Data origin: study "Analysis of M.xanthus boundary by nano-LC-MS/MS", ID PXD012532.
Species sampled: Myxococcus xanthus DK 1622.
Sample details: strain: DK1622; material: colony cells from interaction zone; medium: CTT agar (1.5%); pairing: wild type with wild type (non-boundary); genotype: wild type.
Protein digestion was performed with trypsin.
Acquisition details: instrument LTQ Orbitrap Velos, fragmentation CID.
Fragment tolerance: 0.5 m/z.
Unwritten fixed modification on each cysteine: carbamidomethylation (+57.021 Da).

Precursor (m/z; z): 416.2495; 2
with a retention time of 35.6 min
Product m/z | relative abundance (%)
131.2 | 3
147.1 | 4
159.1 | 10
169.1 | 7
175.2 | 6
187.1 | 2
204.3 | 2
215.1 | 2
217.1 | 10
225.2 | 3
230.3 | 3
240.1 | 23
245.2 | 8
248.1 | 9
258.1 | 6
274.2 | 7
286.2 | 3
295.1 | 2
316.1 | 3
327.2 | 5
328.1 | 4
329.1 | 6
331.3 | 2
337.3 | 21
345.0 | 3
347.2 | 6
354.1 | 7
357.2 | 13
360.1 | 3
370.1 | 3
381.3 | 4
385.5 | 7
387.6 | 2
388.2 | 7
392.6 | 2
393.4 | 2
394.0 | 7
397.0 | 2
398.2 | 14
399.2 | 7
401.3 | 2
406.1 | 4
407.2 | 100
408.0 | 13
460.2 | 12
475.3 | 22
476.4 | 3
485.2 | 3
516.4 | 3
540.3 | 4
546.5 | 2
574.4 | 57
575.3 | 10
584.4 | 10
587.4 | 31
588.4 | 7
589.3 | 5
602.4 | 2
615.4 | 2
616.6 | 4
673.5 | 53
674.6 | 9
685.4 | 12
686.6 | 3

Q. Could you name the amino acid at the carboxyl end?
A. K (lysine).

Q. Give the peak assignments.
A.
* 147.1 = y1
* 159.1 = b2
* 240.1 = b3-H2O
* 248.1 = y2
* 258.1 = b3
* 337.3 = y6²⁺
* 347.2 = y3
* 357.2 = b4
* 407.2 = p-H2O²⁺
* 475.3 = y4
* 476.4 = y4 13C
* 485.2 = b5
* 574.4 = y5
* 575.3 = y5 13C
* 584.4 = b6
* 673.5 = y6
* 674.6 = y6 13C
* 685.4 = b7
* 686.6 = b7 13C

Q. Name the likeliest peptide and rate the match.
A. GTVVQVTK
ID confidence: almost certain
Alternative assignments: none

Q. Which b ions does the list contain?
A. b2, b3, b4, b5, b6 and b7.

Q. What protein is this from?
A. Small ribosomal subunit protein bS1 (rpsA, Q1D5U8), residues 43 to 50.